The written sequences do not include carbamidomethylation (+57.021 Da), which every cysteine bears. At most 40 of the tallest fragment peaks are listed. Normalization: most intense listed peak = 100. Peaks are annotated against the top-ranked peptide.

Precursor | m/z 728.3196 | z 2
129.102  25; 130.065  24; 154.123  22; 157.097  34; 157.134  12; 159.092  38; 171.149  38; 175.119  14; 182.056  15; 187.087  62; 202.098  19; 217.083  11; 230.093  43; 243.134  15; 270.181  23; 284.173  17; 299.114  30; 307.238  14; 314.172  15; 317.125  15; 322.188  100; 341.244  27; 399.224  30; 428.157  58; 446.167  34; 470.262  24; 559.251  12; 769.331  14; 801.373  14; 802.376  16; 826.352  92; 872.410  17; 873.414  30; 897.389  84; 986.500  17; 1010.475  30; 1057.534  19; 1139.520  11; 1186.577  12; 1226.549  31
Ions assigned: y2 = 322.188, y7 = 826.352, y8 = 897.389, b3-H2O = 428.157, b1 = 230.093, immonium W = 159.092, b3 = 446.167, y11 = 1226.549, y9 = 1010.475, b2-H2O = 299.114, a1 = 202.098, b2 = 317.125, internal ELA = 314.172, internal EL = 243.134, y1 = 175.119, y6 = 769.331, b4 = 559.251, internal SE = 217.083, y10 = 1139.520
Likeliest peptide: [+43.0058]-WSELAGCTADFR, 0.90
Precursor error: -0.1 ppm
Explained intensity: 58%
Cleavages seen: 8 of 11
From protein: Vesicular integral-membrane protein VIP36 (Lman2, Q9DBH5)
Organism: Mus musculus
Neutral mass: 1454.625 Da

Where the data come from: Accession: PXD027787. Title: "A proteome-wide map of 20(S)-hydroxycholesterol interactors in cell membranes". The sample under study is from Mus musculus. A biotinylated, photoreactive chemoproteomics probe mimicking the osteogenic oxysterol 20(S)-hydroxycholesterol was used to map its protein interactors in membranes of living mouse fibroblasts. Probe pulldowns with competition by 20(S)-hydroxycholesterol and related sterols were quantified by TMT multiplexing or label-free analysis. Experimental condition: strain: NIH3T3; material: cell lysate; extract: biotinylated 20(S)-hydroxycholesterol probe pulldown. enzyme=trypsin. The technique used to fragment the peptides was HCD.